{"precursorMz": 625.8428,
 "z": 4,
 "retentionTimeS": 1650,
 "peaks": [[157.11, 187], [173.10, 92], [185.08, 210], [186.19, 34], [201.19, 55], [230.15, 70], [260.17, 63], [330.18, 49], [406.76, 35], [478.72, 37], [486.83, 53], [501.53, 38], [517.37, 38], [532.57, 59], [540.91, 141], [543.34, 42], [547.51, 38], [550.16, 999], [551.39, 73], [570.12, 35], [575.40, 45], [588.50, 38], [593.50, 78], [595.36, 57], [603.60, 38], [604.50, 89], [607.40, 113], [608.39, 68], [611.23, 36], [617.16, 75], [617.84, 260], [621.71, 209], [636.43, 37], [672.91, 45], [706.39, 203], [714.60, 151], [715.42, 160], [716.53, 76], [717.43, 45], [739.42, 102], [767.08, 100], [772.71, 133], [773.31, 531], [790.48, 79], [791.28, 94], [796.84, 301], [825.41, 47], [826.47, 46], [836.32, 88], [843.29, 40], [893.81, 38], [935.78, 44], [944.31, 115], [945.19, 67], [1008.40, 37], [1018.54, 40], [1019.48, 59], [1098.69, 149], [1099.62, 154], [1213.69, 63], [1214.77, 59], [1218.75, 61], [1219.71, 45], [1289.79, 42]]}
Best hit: IATVTKTN[Deamidated]GSVTIDPGTQPTKELK
Confidence: likely
Other candidates: none
Precursor neutral mass: 2499.342 Da
Peak assignments: 157.11 (a2), 185.08 (b2), 260.17 (y2), 517.37 (y4), 550.16 (y10^2), 607.40 (y11^2), 621.71 (parent-H2O^4), 714.60 (y13^2), 715.42 (y6 or b7), 739.42 (y21^3), 767.08 (y22-H2O^3 or y22-NH3^3), 772.71 (y22^3), 796.84 (y23^3), 825.41 (y7-H2O), 836.32 (y16^2), 944.31 (y18^2), 1098.69 (y10), 1213.69 (y11), 1214.77 (y11 13C)

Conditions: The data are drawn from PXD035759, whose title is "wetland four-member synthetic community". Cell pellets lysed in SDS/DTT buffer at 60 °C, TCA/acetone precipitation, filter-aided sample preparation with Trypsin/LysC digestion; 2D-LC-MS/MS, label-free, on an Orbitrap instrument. Sample details: organism: Ruminiclostridium cellulolyticum + Desulfovibrio vulgaris + Methanospirillum hungatei + Methanosaeta concilii; strain: H10 + Hildenborough + JF-1 + GP6; material: cells (quad-culture cell pellet); medium: modified VM medium with 10 g/L cellulose. Enzymatic digestion was performed using trypsin. These are HCD spectra acquired on LTQ Orbitrap Elite. The fragment scans are low resolution (about ±0.5 m/z).